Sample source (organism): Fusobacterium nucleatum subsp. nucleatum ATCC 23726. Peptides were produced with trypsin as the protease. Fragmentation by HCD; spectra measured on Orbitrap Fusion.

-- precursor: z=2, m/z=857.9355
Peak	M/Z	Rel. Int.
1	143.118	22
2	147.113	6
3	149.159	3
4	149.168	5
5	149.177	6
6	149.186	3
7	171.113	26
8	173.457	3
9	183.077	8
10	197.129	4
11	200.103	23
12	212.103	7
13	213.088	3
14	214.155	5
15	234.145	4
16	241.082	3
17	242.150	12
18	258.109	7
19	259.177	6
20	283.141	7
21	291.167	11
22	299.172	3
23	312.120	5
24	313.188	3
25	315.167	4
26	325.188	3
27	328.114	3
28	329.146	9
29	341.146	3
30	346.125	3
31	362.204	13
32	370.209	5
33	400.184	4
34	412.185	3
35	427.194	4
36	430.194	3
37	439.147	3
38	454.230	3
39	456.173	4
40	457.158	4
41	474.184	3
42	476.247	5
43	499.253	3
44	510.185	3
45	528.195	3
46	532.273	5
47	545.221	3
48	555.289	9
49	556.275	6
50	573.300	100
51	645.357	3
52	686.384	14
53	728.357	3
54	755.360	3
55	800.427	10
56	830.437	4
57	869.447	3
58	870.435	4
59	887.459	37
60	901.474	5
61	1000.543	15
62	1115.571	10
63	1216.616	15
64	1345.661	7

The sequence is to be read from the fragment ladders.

The precursor m/z of 857.9355 at charge 2+ translates to a neutral mass of 1713.856 Da.

y fragments, read from the C-terminus, starting with one water and one proton (19.018):
y1 147.113: +128.095 = K
y2 234.145: +87.032 = S
y3 291.167: +57.022 = G
y4 362.204: +71.037 = A
y5 476.247: +114.043 = N
y6 573.300: +97.053 = P
y7 686.384: +113.084 = L/I
y8 800.427: +114.043 = N
y9 887.459: +87.032 = S
y10 1000.543: +113.084 = L/I
y11 1115.571: +115.028 = D
y12 1216.616: +101.045 = T
y13 1345.661: +129.045 = E
MH+ exceeds the last y ion by 369.20, corresponding to a stretch that the mass alone does not identify

b series, read from the N-terminus, starting from a proton (1.007):
b2 171.113: +170.106 = tentatively A + V, or G + L/I, order unknown
b3 242.150: +71.037 = A
b4 370.209: +128.059 = Q
b5 499.253: +129.044 = E

From these steps alone: <gap 170.106>AQETDLSNLPNAGSK. I and L are not distinguished.

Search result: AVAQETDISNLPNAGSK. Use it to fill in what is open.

- AV: calculated 170.106, observed 170.106
Its calculated mass is 1713.853 Da, and the precursor gives 1713.856.

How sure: high, 99%
Peaks accounted for:
143.118 → a2
147.113 → y1
171.113 → b2
200.103 → internal AQ
212.103 → internal PN
214.155 → a3
234.145 → y2
242.150 → b3
258.109 → internal QE
283.141 → internal PNA
291.167 → y3
299.172 → internal VAQ
315.167 → internal ISN
325.188 → internal NLP
328.114 → internal ETD-H2O
329.146 → internal AQE
346.125 → internal ETD
362.204 → y4
370.209 → b4
427.194 → internal PNAGS
430.194 → internal AQET
474.184 → internal QETD
476.247 → y5
499.253 → b5
555.289 → y6-H2O
556.275 → y6-NH3
573.300 → y6
686.384 → y7
728.357 → y14-H2O++
800.427 → y8
869.447 → y9-H2O
870.435 → y9-NH3
887.459 → y9
1000.543 → y10
1115.571 → y11
1216.616 → y12
1345.661 → y13